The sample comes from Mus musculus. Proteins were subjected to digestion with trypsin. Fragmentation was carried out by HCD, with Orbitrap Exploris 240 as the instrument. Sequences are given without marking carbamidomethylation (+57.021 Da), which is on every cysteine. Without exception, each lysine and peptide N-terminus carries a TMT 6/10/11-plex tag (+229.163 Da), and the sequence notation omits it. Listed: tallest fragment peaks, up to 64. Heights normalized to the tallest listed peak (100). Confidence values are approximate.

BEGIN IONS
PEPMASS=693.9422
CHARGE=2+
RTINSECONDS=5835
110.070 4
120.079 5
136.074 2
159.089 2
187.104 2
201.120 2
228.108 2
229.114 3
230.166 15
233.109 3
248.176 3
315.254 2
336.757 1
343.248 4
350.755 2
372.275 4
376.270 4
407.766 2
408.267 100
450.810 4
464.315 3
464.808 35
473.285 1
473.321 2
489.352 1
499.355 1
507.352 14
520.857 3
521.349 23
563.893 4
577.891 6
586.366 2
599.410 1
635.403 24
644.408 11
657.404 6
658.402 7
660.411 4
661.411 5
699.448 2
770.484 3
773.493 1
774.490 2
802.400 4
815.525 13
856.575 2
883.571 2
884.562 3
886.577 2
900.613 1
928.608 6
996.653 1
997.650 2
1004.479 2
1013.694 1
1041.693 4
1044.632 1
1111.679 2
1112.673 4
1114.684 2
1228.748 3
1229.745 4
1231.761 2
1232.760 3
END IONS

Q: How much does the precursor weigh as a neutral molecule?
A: Neutral mass: 1385.870 Da; formula: (m/z − 1.00728) × 2.

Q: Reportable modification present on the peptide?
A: Nope.

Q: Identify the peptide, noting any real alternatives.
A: LKDIILDV
Estimated probability: 95%
Other contenders: none close

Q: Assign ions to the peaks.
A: 233.109: y2 | 1044.632: y7 | 343.248: b1 | 815.525: b3 | 928.608: b4 | 464.808: b4(2+) | 1041.693: b5 | 521.349: b5(2+) | 577.891: b6(2+) | 635.403: b7(2+) | 315.254: a1 | 900.613: a4 | 1013.694: a5 | 586.366: int(KDI) | 699.448: int(KDII) | 230.166: whole tag

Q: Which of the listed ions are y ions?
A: y2 and y7.